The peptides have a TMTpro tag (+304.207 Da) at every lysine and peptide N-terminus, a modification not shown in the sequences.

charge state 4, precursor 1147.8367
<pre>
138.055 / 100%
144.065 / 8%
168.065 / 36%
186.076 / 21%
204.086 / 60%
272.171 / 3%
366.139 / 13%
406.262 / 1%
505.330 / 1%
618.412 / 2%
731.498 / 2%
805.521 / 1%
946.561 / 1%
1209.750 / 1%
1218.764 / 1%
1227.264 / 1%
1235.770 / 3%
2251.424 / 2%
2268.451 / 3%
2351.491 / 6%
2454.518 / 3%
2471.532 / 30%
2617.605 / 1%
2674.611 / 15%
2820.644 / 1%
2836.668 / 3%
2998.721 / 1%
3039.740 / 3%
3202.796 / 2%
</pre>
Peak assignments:
  272.171 y2
  805.521 y4
  406.262 b1
  505.330 b2
  618.412 b3
  731.498 b4
  138.055 HexNAc fragment
  144.065 HexNAc fragment
  168.065 HexNAc-2H2O
  186.076 HexNAc-H2O
  204.086 HexNAc
  366.139 HexHexNAc
  2268.451 Y0
  2471.532 Y1
  2674.611 Y2
  2836.668 Y3
  2998.721 Y4
Peptide call: TVLISKNVTKPR carrying about 2320 Da of N-glycan of unsettled composition
Conf.: highly likely, 90%
Other possibilities: none

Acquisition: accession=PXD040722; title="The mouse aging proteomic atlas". Taxonomy: Mus musculus. Recorded for this sample: strain: C57BL/6J; genotype: wild type; mixed in run: ages 6, 15, 24 and 30 months. Proteolytic enzyme: trypsin. MS used: Orbitrap Fusion Lumos.